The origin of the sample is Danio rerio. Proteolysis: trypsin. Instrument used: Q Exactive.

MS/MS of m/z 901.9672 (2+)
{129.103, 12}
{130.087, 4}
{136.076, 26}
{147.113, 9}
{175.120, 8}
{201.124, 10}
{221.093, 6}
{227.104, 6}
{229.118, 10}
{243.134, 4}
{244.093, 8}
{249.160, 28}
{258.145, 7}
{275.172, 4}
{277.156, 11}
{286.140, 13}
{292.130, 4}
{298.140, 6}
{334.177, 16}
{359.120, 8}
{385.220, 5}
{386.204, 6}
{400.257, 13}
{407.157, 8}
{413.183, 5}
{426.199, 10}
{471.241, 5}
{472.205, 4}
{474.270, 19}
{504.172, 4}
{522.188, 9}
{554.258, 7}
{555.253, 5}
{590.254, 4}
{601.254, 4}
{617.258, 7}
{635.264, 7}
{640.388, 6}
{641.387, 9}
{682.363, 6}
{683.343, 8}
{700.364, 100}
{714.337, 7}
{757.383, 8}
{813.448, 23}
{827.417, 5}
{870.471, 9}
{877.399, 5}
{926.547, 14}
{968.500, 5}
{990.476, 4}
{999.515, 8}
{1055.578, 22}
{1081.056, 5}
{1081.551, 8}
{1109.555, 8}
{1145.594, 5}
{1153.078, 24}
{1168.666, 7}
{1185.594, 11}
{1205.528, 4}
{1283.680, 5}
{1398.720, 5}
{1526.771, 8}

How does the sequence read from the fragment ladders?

Precursor at m/z 901.9672 and 2+, hence neutral mass 1801.920 Da.

In the y series, reading runs from the C-terminus and begins at water plus a proton (19.018):
y1 147.113: +128.095 = K
y2 275.172: +128.059 = Q
y4 474.270: +199.098 = a gap, perhaps A + Q
y6 700.364: +226.094 = a gap, perhaps E + P
y7 813.448: +113.084 = L/I
y8 926.547: +113.099 = L/I
y9 1055.578: +129.031 = E
y10 1168.666: +113.088 = L/I
y11 1283.680: +115.014 = D
y12 1398.720: +115.040 = D
y(n) 1526.771: +128.051 = a gap, perhaps Q, or A + G
Going from the last y ion to the whole peptide (MH+): 276.16 = a gap, perhaps L/I + Y

b-ion series, N-terminus onward, starting at 1.007 (a proton):
b2 277.156: +276.149 = a gap, perhaps L/I + Y
b3 334.177: +57.021 = G
b(n) 635.264: +301.087 = a gap, perhaps D + W
b(n) 877.399: +242.135 = a gap, perhaps E + L/I, or K + N
b(n) 990.476: +113.077 = L/I

Joining the ladders at b 334.177 and y 1398.720: 71.04 = A

Partial sequence: <gap 276.149>GADDLELL<gap 226.094><gap 199.098>QK. Each L may be isoleucine.

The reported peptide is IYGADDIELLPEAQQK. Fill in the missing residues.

276.149: IY, 276.147 by calculation
226.094: PE, 226.095 by calculation
199.098: AQ, 199.096 by calculation
The peptide's calculated mass is 1801.910 Da.

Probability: 99%
Annotation: 129.103: y1-H2O, 130.087: y1-NH3, 136.076: imm Y, 147.113: y1, 201.124: internal-DI-CO, 221.093: internal-YG, 227.104: internal-PE, 229.118: internal-DI, 243.134: internal-IE, 244.093: internal-GAD, 249.160: a2, 258.145: y2-NH3, 275.172: y2, 277.156: b2, 292.130: internal-YGA, 298.140: internal-PEA, 334.177: b3, 359.120: internal-GADD, 385.220: y3-H2O, 386.204: y3-NH3, 407.157: internal-YGAD, 426.199: internal-PEAQ, 474.270: y4, 554.258: internal-PEAQQ, 617.258: b6-H2O, 635.264: b6, 682.363: y6-H2O, 683.343: y6-NH3, 700.364: y6, 813.448: y7, 877.399: b8, 926.547: y8, 990.476: b9, 1055.578: y9, 1168.666: y10, 1283.680: y11, 1398.720: y12, 1526.771: y14
Likely also present: GFNEGLWEIENNPGVK, charge 2, m/z 901.94; its peaks: 400.257: y4, 757.383: y7, 870.471: y8, 999.515: y9, 1185.594: y10